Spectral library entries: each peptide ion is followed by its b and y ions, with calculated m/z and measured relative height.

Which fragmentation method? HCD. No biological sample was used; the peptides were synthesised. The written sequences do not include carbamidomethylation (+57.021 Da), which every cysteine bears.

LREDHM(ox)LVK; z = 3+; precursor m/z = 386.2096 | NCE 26
399.682	1000 [b6^2]
456.224	550 [b7^2]
326.164	500 [b5^2]
514.262	350 [b4]
147.113	320 [y1]
651.321	190 [b5]
246.181	120 [y2]
505.758	110 [b8^2]
506.301	110 [y4]
359.265	100 [y3]
322.183	90 [y5^2]
399.235	60 [b3]
379.697	40 [y6^2]
522.269	40 [y8^2]
798.356	40 [b6]
270.192	30 [b2]

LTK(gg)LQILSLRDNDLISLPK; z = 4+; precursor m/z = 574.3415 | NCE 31
685.886	1000 [y12^2]
742.428	780 [y13^2]
244.166	410 [y2]
698.420	270 [b5]
798.970	260 [y14^2]
811.504	170 [b6]
444.282	160 [y4]
812.954	120 [b13^2]
557.366	110 [y5]
147.113	90 [y1]
642.370	90 [y11^2]
215.139	80 [b2]
570.361	70 [b4]
457.277	60 [b3]
349.713	50 [b5^2]
862.999	50 [y15^2]
869.497	50 [b14^2]
919.541	50 [y16^2]
357.250	40 [y3]
694.076	40 [y17^3]
727.758	40 [y18^3]
285.684	30 [b4^2]
406.255	30 [b6^2]
670.450	30 [y6]
1014.547	30 [y9]
279.186	20 [y5^2]
450.263	20 [y8^2]

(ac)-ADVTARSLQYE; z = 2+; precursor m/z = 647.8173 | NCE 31
984.511	1000 [b9]
311.124	820 [y2]
967.484	630 [y8]
148.060	340 [y1]
856.452	310 [b8]
866.437	230 [y7]
328.150	200 [b3]
229.082	190 [b2]
429.198	120 [b4]
656.336	110 [b6]
743.368	110 [b7]
795.400	100 [y6]
1147.574	100 [b10]
574.291	60 [b10^2]
439.182	40 [y3]
1066.553	40 [y9]
1181.580	20 [y10]
372.188	10 [b7^2]

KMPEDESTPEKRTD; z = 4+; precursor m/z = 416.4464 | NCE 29
373.196	1000 [y6^2]
745.384	430 [y6]
467.235	350 [y8^2]
589.270	320 [y10^2]
531.757	260 [y9^2]
423.719	220 [y7^2]
260.143	170 [b2]
519.289	160 [y4]
648.331	130 [y5]
601.265	110 [b5]
357.195	100 [b3]
486.238	100 [b4]
468.548	80 [y12^3]
134.045	30 [y1]
391.194	30 [y3]
243.623	20 [b4^2]
301.136	20 [b5^2]
653.792	20 [y11^2]
846.432	20 [y7]
933.464	20 [y8]
324.669	10 [y5^2]

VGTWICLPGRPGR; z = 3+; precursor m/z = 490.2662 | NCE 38
513.287	1000 [y9^2]
456.745	660 [y8^2]
606.327	370 [y10^2]
639.369	330 [y6]
685.362	320 [y12^2]
320.188	280 [y6^2]
329.193	210 [y3]
157.097	130 [b2]
175.119	130 [y1]
912.483	130 [y8]
376.730	120 [y7^2]
656.851	90 [y11^2]
752.453	70 [y7]
258.145	60 [b3]
1025.567	30 [y9]
542.316	20 [y5]
647.840	10 [b12^2]

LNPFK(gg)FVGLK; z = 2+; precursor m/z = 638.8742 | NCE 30
525.311	1000 [y8^2]
1049.614	310 [y8]
228.134	130 [b2]
582.332	60 [y9^2]
805.493	60 [y6]
563.355	50 [y5]
952.561	50 [y7]
317.218	40 [y3]
147.113	30 [y1]
416.287	20 [y4]
476.784	20 [y7^2]

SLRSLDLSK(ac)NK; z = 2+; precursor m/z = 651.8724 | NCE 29
672.367	1000 [b6]
1042.589	800 [b9]
631.377	570 [y5]
261.156	520 [y2]
1156.632	470 [b10]
785.452	460 [b7]
872.484	450 [b8]
147.113	410 [y1]
518.293	260 [y4]
431.261	200 [y3]
946.520	180 [y8]
201.123	150 [b2]
357.224	100 [b3]
557.341	70 [b5]
746.404	70 [y6]
578.820	50 [b10^2]

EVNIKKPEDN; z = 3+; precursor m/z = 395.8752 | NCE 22
479.254	1000 [y8^2]
133.061	455 [y1]
528.788	273 [y9^2]
365.690	227 [y6^2]
422.232	227 [y7^2]
474.183	136 [y4]
527.282	136 [b9^2]
248.088	91 [y2]
602.278	91 [y5]
730.373	45 [y6]

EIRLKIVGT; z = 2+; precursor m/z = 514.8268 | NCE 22
450.305	1000 [y8^2]
426.787	750 [b7^2]
455.298	250 [b8^2]
753.498	250 [b6]